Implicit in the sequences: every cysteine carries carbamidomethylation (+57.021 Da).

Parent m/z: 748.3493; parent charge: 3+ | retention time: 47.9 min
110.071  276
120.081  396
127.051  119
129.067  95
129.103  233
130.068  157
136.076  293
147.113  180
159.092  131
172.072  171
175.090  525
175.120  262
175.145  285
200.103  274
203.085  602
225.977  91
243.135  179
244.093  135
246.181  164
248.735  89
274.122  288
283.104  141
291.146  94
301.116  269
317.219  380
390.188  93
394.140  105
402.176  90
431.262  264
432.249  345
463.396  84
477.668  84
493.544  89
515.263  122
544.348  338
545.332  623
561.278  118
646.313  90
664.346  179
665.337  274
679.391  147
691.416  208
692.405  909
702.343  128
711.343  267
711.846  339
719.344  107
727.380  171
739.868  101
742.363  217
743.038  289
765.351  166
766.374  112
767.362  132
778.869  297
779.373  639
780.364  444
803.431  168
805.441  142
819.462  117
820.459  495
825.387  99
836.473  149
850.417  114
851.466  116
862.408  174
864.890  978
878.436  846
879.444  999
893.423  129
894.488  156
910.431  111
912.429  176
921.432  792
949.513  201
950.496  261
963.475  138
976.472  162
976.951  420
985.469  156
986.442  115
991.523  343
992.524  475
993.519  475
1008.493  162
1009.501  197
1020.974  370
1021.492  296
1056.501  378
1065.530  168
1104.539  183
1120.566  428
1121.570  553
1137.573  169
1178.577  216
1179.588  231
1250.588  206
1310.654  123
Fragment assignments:
* 175.120 = y1 +R
* 679.391 = y5
* 894.488 = y7 +NT
* 1009.501 = y8 +D
* 778.869 = y13^2
* 864.890 = y15^2 +GD
* 921.432 = y16^2 +L
* 985.469 = y17^2 +Q
* 1020.974 = y18^2 +A
* 1056.501 = y19^2 +A
* 203.085 = b2 +MA
* 274.122 = b3 +A
* 402.176 = b4 +Q
* 515.263 = b5 +L
* 1120.566 = y9-17
* 912.429 = y16-18^2
* 976.472 = y17-18^2
* 976.951 = y17-17^2
* 175.090 = a2
* 120.081 = imm F
* 1121.570 = y9-17 isotope
Call: MAAQLGDCSGDKDNTFMLLR - 99%
Elemental formula: C92H151N27O32S3
Mass error: +3.6 ppm
Share of listed intensity explained: 29%
Neutral mass: 2242.026 Da
Termini: one end was not made by the enzyme
Order not fixed by the main ion series: G6-D7, C8-K12, N14-T15, F16-L19

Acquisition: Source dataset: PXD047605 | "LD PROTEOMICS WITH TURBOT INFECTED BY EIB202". The origin of the sample is Scophthalmus maximus. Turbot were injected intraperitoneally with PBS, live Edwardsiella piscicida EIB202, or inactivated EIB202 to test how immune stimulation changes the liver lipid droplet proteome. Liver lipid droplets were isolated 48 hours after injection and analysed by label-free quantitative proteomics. The sample: material: liver lipid droplets; time: 48 hours post-injection; treatment: PBS injection (control). Peptides were produced with trypsin as the protease. The fragmentation method was HCD, and the measurements were made on Q Exactive HF.